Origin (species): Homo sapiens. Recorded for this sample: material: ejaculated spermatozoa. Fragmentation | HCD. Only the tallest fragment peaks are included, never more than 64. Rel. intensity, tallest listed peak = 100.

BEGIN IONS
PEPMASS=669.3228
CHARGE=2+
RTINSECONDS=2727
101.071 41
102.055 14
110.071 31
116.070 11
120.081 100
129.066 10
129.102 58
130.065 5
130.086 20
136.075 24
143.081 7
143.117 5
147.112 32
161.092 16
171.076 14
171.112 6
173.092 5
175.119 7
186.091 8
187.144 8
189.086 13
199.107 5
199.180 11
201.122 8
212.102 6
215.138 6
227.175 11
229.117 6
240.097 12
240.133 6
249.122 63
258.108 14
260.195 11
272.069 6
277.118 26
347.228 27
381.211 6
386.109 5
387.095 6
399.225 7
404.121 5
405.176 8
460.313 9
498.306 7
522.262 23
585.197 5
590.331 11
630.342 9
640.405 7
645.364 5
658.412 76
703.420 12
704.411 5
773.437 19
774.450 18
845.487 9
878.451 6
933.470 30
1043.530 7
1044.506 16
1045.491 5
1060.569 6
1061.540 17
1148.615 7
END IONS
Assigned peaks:
- y1 +K, 147.112
- y2 +L, 260.195
- y3 +S, 347.228
- y4 +L, 460.313
- y6 +PT, 658.412
- y7 +D, 773.437
- y8 +C[+57.0215], 933.470
- b2 +FE, 277.118
- b3 +Q, 405.176
- y1-H2O, 129.102
- y1-NH3, 130.086
- y6-H2O, 640.405
- y9-NH3, 1044.506
- y9-H2O²⁺, 522.262
- a2, 249.122
- internal PT-CO, 171.112
- internal TL-CO, 187.144
- internal PT, 199.107
- internal LS, 201.122
- internal TL, 215.138
- internal EQ-H2O, 240.097
- internal EQ, 258.108
- internal PTLS, 399.225
- internal QC[+57.0215]D, 404.121
- immonium Q, 101.071
- immonium E, 102.055
- immonium F, 120.081
Putative IDs:
#1 FEQC[+57.0215]DPTLSLK | 99%
Intensity explained: 65%
Bonds covered: 8 of 10
Protein's organism: Homo sapiens
Observed mass: 1336.631 Da